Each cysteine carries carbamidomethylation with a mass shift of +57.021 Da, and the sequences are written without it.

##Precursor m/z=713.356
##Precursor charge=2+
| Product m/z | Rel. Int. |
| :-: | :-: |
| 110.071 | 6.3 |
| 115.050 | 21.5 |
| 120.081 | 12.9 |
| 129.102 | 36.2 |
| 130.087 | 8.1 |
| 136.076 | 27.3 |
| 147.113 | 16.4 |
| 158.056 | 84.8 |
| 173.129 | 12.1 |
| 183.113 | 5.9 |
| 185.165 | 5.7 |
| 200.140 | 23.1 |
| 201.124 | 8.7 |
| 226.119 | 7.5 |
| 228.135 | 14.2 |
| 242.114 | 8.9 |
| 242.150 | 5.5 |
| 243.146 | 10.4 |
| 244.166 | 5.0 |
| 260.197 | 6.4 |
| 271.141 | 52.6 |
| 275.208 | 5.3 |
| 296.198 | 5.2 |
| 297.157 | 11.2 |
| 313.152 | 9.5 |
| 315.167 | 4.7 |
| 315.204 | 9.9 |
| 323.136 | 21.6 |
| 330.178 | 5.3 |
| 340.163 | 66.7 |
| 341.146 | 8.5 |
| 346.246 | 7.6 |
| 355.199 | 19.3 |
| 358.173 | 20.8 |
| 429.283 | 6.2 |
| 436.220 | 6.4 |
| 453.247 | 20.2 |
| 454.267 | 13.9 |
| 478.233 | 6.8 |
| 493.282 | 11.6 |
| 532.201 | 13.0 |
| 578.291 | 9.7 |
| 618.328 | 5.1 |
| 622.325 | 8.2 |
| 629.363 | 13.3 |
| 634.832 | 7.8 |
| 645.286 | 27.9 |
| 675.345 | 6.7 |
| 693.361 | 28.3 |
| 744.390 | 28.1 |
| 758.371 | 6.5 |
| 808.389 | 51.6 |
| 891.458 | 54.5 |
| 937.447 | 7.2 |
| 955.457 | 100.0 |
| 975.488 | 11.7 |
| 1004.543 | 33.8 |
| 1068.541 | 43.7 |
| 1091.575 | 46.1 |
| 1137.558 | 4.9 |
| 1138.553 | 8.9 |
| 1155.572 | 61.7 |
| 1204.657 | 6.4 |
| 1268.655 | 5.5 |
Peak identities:
120.08,immonium F
129.10,y1-H2O+
130.09,y1-NH3+
147.11,y1+
173.13,int. LS-CO
183.11,int. LS-H2O
200.14,int. AK
201.12,int. LS
275.21,y2+
346.25,y3+
429.28,y4-CH4SO+
478.23,y8++
493.28,y4+
578.29,y10++
622.33,y5+
629.36,y6-CH4SO+
634.83,y11++
675.35,y6-H2O+
693.36,y6+
744.39,y7-CH4SO+
808.39,y7+
891.46,y8-CH4SO+
937.45,y8-H2O+
955.46,y8+
1004.54,y9-CH4SO+
1068.54,y9+
1091.58,y10-CH4SO+
1137.56,y10-H2O+
1138.55,y10-NH3+
1155.57,y10+
1204.66,y11-CH4SO+
1268.66,y11+
Putative peptide: [Acetyl]-N[Deamidated]LSLFDAEM[Oxidation]AKK
Reliability: probable, 90%
PTMs: acetylation on the N-terminus, deamidation on N1 and oxidation on M9; Formula: C62H100N14O22S; Calculated monoisotopic mass: 1424.6857 Da; Share of listed intensity explained: 56%; Cleavages seen: 11 of 11; Measured neutral mass: 1424.697 Da

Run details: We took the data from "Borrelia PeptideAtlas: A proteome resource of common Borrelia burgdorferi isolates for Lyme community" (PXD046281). Sample origin: Borreliella burgdorferi. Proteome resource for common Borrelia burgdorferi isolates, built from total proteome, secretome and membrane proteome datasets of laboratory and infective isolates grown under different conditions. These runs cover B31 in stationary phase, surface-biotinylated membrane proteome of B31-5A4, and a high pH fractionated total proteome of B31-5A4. Sample conditions: run type: fraction series; strain: B31-5A4; extract: total proteome, high pH reversed-phase fractionation; fraction: fraction 2.